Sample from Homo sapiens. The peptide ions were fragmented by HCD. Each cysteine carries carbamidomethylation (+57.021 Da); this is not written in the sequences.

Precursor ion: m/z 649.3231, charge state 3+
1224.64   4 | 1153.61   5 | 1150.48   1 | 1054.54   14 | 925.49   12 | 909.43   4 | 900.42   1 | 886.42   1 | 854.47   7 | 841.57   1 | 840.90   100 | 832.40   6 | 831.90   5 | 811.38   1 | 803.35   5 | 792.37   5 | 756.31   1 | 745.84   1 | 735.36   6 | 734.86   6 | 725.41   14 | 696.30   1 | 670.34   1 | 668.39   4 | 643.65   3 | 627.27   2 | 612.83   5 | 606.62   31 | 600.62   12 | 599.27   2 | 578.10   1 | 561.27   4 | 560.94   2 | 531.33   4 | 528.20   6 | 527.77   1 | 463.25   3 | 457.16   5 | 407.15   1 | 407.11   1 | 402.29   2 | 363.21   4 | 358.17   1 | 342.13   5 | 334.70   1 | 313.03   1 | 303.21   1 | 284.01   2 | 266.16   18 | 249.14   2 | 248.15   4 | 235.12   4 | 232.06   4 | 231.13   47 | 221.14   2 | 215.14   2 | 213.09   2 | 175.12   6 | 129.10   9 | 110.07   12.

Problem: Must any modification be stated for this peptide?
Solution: No, none to report.

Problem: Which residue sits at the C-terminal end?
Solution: R (arginine).

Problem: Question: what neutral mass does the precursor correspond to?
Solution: Subtract 1.00728 from the m/z and multiply the result by 3: 1944.947 Da.

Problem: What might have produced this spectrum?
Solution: KHPDEDAVEAEGHEVKR (99%)

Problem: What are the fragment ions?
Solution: {"y1": 175.12, "y2": 303.21, "y3": 402.29, "y4": 531.33, "y5": 668.39, "y5²⁺": 334.70, "y6": 725.41, "y7": 854.47, "y8": 925.49, "y8²⁺": 463.25, "y9": 1054.54, "y9²⁺": 527.77, "y10": 1153.61, "y11": 1224.64, "y11²⁺": 612.83, "y12²⁺": 670.34, "y13²⁺": 734.86, "y14²⁺": 792.37, "y15²⁺": 840.90, "y15³⁺": 560.94, "y16²⁺": 909.43, "y16³⁺": 606.62, "b2": 266.16, "b3": 363.21, "b16²⁺": 886.42, "y15-H2O²⁺": 831.90, "y15-NH3²⁺": 832.40, "y16-H2O²⁺": 900.42, "b2-H2O": 248.15, "b2-NH3": 249.14, "parent-NH3³⁺": 643.65, "int. PD": 213.09, "int. HP": 235.12, "int. PDE": 342.13, "int. PDED": 457.16, "int. PDEDA": 528.20, "int. PDEDAV": 627.27, "imm(H)": 110.07, "y13²⁺ isotope": 735.36}